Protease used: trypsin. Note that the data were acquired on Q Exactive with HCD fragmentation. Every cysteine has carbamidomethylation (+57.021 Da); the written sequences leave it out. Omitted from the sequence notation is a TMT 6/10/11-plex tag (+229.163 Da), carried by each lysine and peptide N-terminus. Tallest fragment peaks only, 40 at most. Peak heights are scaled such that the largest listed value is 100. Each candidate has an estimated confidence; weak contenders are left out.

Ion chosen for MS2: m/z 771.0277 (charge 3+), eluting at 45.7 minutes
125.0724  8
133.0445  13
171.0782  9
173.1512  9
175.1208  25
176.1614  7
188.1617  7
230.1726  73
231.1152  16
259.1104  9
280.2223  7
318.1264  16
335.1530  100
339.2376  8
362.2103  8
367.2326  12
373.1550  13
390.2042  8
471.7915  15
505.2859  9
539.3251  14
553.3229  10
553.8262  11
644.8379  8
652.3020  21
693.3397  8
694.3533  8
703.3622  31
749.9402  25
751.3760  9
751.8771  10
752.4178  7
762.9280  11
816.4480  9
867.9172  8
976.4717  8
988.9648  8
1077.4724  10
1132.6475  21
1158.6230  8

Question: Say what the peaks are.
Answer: 175.1208 y1, 335.1530 y2, 390.2042 b1, 652.3020 b3, 505.2859 b4²⁺, 694.3533 b7²⁺, 751.3760 b8²⁺, 988.9648 b12²⁺, 318.1264 y2-NH3, 362.2103 a1, 133.0445 imm C(cam), 230.1726 cleaved tag, 751.8771 b8²⁺ M+1

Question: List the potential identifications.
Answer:
1. CFDKFCANTCVDCR, 99%

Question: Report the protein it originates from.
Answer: Four and a half LIM domains protein 1 (Fhl1, P97447, Mus musculus), residues 31 to 44.

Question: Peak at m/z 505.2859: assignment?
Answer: mz=505.2859; ion=b4²⁺; description=the first 4 residues (CFDK), charge 2+

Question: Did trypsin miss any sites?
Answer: The chain stayed uncut after K4, which makes 1.

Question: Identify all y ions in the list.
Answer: y1 and y2.